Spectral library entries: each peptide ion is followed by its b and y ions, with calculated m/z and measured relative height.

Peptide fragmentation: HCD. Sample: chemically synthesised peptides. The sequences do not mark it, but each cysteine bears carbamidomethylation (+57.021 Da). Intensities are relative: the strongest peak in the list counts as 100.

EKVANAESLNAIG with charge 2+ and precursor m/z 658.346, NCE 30
(189.12, 83) = y2
(258.14, 9) = b2
(260.16, 7) = y3
(357.21, 13) = b3
(371.69, 1) = b7^2+
(374.20, 3) = y4
(415.21, 4) = b8^2+
(428.25, 10) = b4
(471.75, 6) = b9^2+
(528.77, 50) = b10^2+
(542.29, 16) = b5
(564.29, 74) = b11^2+
(613.33, 12) = b6
(620.83, 3) = b12^2+
(742.37, 17) = b7
(829.41, 17) = b8
(942.49, 27) = b9
(1056.53, 27) = b10
(1127.57, 100) = b11

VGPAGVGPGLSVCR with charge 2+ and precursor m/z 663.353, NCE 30
(157.10, 1) = b2
(175.12, 2) = y1
(254.15, 7) = b3
(325.19, 13) = b4
(335.15, 3) = y2
(382.21, 21) = b5
(394.71, 1) = y7^2+
(423.22, 2) = y8^2+
(434.22, 2) = y3
(481.28, 15) = b6
(501.26, 1) = y10^2+
(521.25, 7) = y4
(538.30, 3) = b7
(585.31, 44) = y12^2+
(613.82, 19) = y13^2+
(634.33, 2) = y5
(691.36, 2) = y6
(788.41, 41) = y7
(845.43, 100) = y8
(944.50, 17) = y9
(1001.52, 36) = y10
(1072.56, 10) = y11
(1169.61, 2) = y12
(1226.63, 1) = y13

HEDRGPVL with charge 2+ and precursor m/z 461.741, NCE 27
(132.10, 10) = y1
(267.11, 27) = b2
(298.13, 5) = b5^2+
(328.22, 2) = y3
(346.66, 26) = b6^2+
(385.24, 2) = y4
(396.19, 100) = b7^2+
(538.24, 4) = b4
(541.35, 10) = y5
(595.26, 4) = b5
(656.37, 54) = y6
(785.42, 100) = y7
(791.38, 11) = b7

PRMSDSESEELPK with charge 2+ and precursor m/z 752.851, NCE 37
(147.11, 21) = y1
(244.17, 100) = y2
(254.16, 3) = b2
(357.25, 6) = y3
(402.17, 2) = b7^2+
(445.69, 6) = b8^2+
(486.29, 2) = y4
(510.21, 3) = b9^2+
(574.73, 9) = b10^2+
(587.26, 20) = b5
(674.29, 3) = b6
(803.34, 15) = b7
(890.37, 7) = b8
(1019.41, 27) = b9
(1148.45, 84) = b10
(1261.54, 26) = b11

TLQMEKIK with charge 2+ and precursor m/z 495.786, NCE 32
(147.11, 22) = y1
(215.14, 51) = b2
(260.20, 9) = y2
(343.20, 12) = b3
(388.29, 15) = y3
(388.72, 14) = y6^2+
(445.26, 20) = y7^2+
(517.33, 17) = y4
(603.28, 2) = b5
(648.37, 61) = y5
(776.43, 100) = y6
(844.46, 5) = b7
(889.52, 6) = y7

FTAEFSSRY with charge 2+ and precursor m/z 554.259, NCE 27
(182.08, 1) = y1
(249.12, 29) = b2
(320.16, 2) = b3
(330.16, 1) = y5^2+
(338.18, 1) = y2
(425.21, 5) = y3
(430.20, 2) = y7^2+
(449.20, 7) = b4
(463.72, 2) = b8^2+
(480.72, 3) = y8^2+
(512.25, 23) = y4
(659.31, 47) = y5
(770.34, 2) = b7
(788.36, 35) = y6
(859.39, 100) = y7
(926.44, 1) = b8
(960.44, 20) = y8

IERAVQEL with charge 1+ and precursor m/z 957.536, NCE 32
(132.10, 3) = y1
(243.13, 7) = b2
(389.20, 5) = y3
(399.24, 17) = b3
(470.27, 5) = b4
(569.34, 7) = b5
(697.40, 6) = b6
(715.41, 29) = y6
(826.44, 22) = b7
(844.45, 100) = y7

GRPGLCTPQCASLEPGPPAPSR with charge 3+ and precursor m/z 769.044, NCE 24
(214.13, 5) = b2
(312.68, 17) = y6^2+
(341.19, 2) = y7^2+
(359.20, 7) = y3
(389.71, 50) = y8^2+
(420.21, 1) = b8^2+
(430.24, 1) = y4
(454.24, 3) = y9^2+
(481.29, 1) = b5
(484.24, 3) = b9^2+
(527.29, 6) = y5
(564.26, 6) = b10^2+
(599.78, 12) = b11^2+
(624.35, 8) = y6
(641.32, 2) = b6
(643.29, 13) = b12^2+
(669.83, 1) = y13^2+
(681.37, 7) = y7
(699.83, 15) = b13^2+
(742.37, 8) = b7
(764.36, 51) = b14^2+
(778.42, 100) = y8
(782.38, 5) = y15^2+
(812.88, 2) = b15^2+
(832.91, 1) = y16^2+
(841.39, 3) = b16^2+
(907.46, 18) = y9
(967.48, 4) = b9
(969.46, 1) = y18^2+
(973.96, 3) = b19^2+
(1020.55, 6) = y10
(1046.50, 3) = y20^2+
(1107.58, 8) = y11
(1127.51, 1) = b10
(1178.62, 4) = y12
(1198.55, 4) = b11
(1285.58, 2) = b12
(1338.65, 2) = y13
(1398.66, 3) = b13
(1527.70, 14) = b14
(1681.78, 1) = b16

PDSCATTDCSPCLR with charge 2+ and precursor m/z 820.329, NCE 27
(175.12, 14) = y1
(213.09, 31) = b2
(288.20, 4) = y2
(300.12, 30) = b3
(448.23, 4) = y3
(460.15, 26) = b4
(531.19, 29) = b5
(545.29, 51) = y4
(632.23, 12) = b6
(632.32, 26) = y5
(670.77, 4) = y11^2+
(714.29, 12) = y12^2+
(733.28, 5) = b7
(792.35, 54) = y6
(848.31, 22) = b8
(907.38, 55) = y7
(1008.42, 84) = y8
(1095.37, 9) = b10
(1109.47, 100) = y9
(1180.51, 60) = y10
(1340.54, 22) = y11
(1427.57, 34) = y12
(1465.54, 3) = b13
(1542.60, 18) = y13

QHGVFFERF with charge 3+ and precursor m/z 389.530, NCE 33
(166.09, 34) = y1
(266.12, 12) = b2
(322.19, 22) = y2
(323.15, 32) = b3
(422.21, 19) = b4
(451.23, 100) = y3
(569.28, 10) = b5
(598.30, 86) = y4
(745.37, 11) = y5

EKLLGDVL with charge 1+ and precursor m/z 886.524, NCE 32
(231.17, 6) = y2
(258.14, 45) = b2
(371.23, 100) = b3
(484.31, 48) = b4
(516.30, 15) = y5
(541.33, 10) = b5
(629.39, 10) = y6
(656.36, 38) = b6
(755.43, 41) = b7
(757.48, 8) = y7